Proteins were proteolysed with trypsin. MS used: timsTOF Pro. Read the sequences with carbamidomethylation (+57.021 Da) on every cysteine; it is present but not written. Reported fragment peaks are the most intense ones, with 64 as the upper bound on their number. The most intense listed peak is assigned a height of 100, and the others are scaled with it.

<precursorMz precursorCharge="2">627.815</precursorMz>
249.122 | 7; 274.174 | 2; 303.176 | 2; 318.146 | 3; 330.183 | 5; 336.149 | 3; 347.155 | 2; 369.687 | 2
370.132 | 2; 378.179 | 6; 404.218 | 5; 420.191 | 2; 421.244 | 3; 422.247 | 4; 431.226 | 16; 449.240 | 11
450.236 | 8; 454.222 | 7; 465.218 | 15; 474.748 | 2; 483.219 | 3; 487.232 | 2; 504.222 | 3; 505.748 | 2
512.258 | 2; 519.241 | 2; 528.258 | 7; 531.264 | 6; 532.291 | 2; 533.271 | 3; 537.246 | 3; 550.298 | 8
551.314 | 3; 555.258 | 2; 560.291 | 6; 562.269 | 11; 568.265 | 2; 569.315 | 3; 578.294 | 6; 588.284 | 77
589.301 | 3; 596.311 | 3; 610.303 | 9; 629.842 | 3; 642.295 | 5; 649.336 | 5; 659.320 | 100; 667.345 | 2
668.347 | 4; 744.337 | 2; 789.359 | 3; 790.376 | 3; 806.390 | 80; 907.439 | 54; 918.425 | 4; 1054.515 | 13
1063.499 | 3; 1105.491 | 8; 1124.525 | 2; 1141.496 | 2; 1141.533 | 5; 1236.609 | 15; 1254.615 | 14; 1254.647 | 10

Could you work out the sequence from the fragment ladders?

Precursor m/z = 627.815, charge = 2+, neutral mass = 1253.615 Da.

y ions read from the C-terminal end; the starting point is water plus a proton (19.018):
y2 303.176: +284.158 = possibly Q + R (order not shown)
y4 531.264: +228.088 = possibly M + P, or N + N (order not shown)
y5 588.284: +57.020 = G
y6 659.320: +71.036 = A
y7 806.390: +147.070 = F
y8 907.439: +101.049 = T
y9 1054.515: +147.076 = F
y10 1141.533: +87.018 = S
Last y ion to whole peptide (MH+): 113.09 = L/I

The b ions, taken from the N-terminus, build up from a proton (1.007):
b 449.240: +448.233 = a gap that this step does not resolve
b 596.311: +147.071 = F
b 667.345: +71.034 = A

These singly charged ions give only part of the sequence: LSFTFAG[228.088][284.158]. I and L are not distinguished.

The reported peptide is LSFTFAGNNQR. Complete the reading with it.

228.088 Da is NN, whose residues add up to 228.086.
284.158 Da is QR, whose residues add up to 284.160.
Its calculated mass is 1253.615 Da, and the precursor gives 1253.615.

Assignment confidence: 0.99
Labelled peaks:
mz,ion
249.122,internal-FT
303.176,y2
330.183,b3-H2O
421.244,a4
431.226,b4-H2O
449.240,b4
454.222,y8++
519.241,y9-NH3++
531.264,y4
562.269,y10-H2O++
578.294,b5-H2O
588.284,y5
596.311,b5
642.295,y6-NH3
649.336,b6-H2O
659.320,y6
667.345,b6
789.359,y7-NH3
806.390,y7
907.439,y8
1054.515,y9
1124.525,y10-NH3
1141.533,y10
1254.615,prec